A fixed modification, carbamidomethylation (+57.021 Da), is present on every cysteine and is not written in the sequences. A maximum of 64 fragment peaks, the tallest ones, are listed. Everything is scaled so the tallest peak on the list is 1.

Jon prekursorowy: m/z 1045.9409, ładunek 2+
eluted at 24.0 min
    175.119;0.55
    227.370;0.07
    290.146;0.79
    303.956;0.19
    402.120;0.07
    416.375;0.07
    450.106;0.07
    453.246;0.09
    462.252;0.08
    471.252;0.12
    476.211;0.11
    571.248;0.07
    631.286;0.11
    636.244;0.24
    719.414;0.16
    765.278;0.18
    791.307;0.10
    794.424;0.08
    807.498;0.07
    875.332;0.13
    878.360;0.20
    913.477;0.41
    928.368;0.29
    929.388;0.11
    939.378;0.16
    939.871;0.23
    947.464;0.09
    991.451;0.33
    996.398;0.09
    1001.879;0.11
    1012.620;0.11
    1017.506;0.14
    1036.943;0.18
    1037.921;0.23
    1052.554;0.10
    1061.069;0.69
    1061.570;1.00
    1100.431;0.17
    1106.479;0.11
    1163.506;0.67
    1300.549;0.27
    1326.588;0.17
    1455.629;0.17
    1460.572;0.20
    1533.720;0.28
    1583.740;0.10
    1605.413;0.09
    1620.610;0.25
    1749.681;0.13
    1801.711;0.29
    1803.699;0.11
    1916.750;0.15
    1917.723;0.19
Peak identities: 175.119 (y1), 290.146 (y2), 450.106 (ECC internal), 453.246 (b4-18), 471.252 (b4), 476.211 (y4), 631.286 (b5), 636.244 (y5), 765.278 (y6), 791.307 (b6), 875.332 (y14(2+)), 878.360 (y7), 928.368 (b7), 939.378 (y15(2+)), 991.451 (y8), 996.398 (y16(2+)), 1036.943 (precursor-18(2+)), 1100.431 (b9), 1106.479 (y9), 1163.506 (y10), 1300.549 (y11), 1326.588 (b11), 1455.629 (b12), 1460.572 (y12), 1620.610 (y13), 1749.681 (y14), 1801.711 (b15), 1916.750 (b16)
Assignment: VNKECCHGDLLECADDR
How sure: 99%
Other candidates: nothing close
Chemical formula: C81H131N27O32S3; Calculated mass: 2089.8616 Da; Intensity explained: 57%; Cleavages seen: 15 of 16; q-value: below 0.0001; Species: Mus musculus; Observed mass: 2089.867 Da; Order not fixed by the main ion series: A14-D15

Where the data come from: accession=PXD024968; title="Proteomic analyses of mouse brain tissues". The analysed material came from Mus musculus. Proteolysis: trypsin. Precursors were fragmented using HCD; instrument: Q Exactive HF.